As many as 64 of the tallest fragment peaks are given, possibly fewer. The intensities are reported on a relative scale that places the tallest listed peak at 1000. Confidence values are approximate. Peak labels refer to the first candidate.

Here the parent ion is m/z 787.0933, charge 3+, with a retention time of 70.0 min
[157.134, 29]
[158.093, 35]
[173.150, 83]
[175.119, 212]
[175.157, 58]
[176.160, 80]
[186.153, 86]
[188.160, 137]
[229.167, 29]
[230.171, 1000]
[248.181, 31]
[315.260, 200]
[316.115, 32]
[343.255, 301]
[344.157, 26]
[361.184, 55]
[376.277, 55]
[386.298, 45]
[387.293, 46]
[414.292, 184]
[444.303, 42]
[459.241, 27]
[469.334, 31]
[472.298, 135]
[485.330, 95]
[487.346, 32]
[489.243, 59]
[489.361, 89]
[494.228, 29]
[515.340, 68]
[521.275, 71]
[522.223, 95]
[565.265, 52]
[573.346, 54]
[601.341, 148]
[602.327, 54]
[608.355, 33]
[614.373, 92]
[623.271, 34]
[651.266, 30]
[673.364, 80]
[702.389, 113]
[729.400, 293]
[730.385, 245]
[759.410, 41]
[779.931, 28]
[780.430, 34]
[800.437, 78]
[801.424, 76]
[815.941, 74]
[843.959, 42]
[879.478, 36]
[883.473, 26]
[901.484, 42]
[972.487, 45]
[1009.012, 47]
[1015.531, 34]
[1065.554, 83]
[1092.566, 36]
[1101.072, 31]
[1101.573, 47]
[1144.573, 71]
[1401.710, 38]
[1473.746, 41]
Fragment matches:
  158.093 y1-NH3
  175.119 y1
  230.171 cleaved tag
  315.260 a1
  316.115 internal AED
  343.255 b1
  344.157 y3-NH3
  361.184 y3
  386.298 a2
  414.292 b2
  485.330 b3
  489.243 y4
  602.327 y5
  614.373 b4
  673.364 y6
  729.400 b5
  779.931 b10^2
  780.430 y11^2
  800.437 b6
  801.424 y7
  815.941 y12^2
  843.959 b11^2
  879.478 b12^2
  883.473 b7-H2O
  901.484 b7
  1009.012 y16^2
  1015.531 b8
Proposed sequence: (tmt)-LAAEDATNE(cam)K(tmt)QALQGER
Certainty: 75%
Lower-ranked matches: none in contention
Measured neutral mass: 2358.258 Da

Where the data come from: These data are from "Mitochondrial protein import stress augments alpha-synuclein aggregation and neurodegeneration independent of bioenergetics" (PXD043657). Sample species: Mus musculus. The sample: material: spinal cord, Triton X-100 insoluble fraction; extract: 0.5% Triton X-100 insoluble fraction. Enzyme: trypsin. Spectra were acquired on Orbitrap Fusion Lumos.